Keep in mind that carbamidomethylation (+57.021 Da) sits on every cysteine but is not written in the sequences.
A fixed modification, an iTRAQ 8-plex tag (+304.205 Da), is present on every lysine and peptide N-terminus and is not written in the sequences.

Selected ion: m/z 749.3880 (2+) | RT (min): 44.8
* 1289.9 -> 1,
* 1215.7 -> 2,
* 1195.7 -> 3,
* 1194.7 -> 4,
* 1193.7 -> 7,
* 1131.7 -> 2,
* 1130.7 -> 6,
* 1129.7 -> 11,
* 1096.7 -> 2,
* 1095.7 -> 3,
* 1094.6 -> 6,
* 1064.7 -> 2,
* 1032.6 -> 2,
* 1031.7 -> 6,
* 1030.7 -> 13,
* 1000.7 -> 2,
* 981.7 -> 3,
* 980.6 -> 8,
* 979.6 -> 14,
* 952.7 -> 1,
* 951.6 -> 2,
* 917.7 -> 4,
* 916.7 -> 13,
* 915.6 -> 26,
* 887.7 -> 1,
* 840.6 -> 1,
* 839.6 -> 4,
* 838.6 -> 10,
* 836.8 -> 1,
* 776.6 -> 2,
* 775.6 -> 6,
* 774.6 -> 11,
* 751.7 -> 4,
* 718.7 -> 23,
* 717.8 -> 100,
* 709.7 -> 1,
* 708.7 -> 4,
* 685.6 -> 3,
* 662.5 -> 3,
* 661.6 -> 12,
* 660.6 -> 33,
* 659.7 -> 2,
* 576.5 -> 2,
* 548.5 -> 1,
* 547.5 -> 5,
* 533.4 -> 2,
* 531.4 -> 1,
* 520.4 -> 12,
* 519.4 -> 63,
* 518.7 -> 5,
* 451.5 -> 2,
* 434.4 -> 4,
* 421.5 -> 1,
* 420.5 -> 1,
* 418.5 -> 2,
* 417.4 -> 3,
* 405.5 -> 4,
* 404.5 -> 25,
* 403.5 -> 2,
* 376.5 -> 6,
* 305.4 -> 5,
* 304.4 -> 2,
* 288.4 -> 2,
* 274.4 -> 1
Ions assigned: 519.4 -> b2+, 660.6 -> y5+, 404.5 -> b1+, 979.6 -> y8+, 520.4 -> b2+ 13C, 661.6 -> y5+ 13C, 838.6 -> b5+, 980.6 -> y8+ 13C, 1094.6 -> y9+, 376.5 -> a1+, 547.5 -> y4+, 405.5 -> b1+ 13C, 839.6 -> b5+ 13C, 434.4 -> y3+, 1095.7 -> y9+ 13C, 417.4 -> y3-NH3+, 951.6 -> b6+, 1064.7 -> b7+, 952.7 -> b6+ 13C
Best hit: VDGM(+15.99)DILCVR (prob. 99%)
Monoisotopic mass: 1496.7634 Da | Precursor error: -1.3 ppm | Matched intensity: 42% | Bonds covered: 5 of 9 | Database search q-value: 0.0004 | Stretches of unproven order: G3-D5, C8-R10

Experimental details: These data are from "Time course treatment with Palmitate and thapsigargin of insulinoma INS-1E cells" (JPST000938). Source species: Rattus rattus. Conditions of this sample: material: INS-1E insulinoma cells; strain: INS-1E. The proteins underwent trypsin digestion. Which instrument and fragmentation? LTQ Orbitrap Velos and CID. The fragment scans are low resolution (about ±0.5 m/z).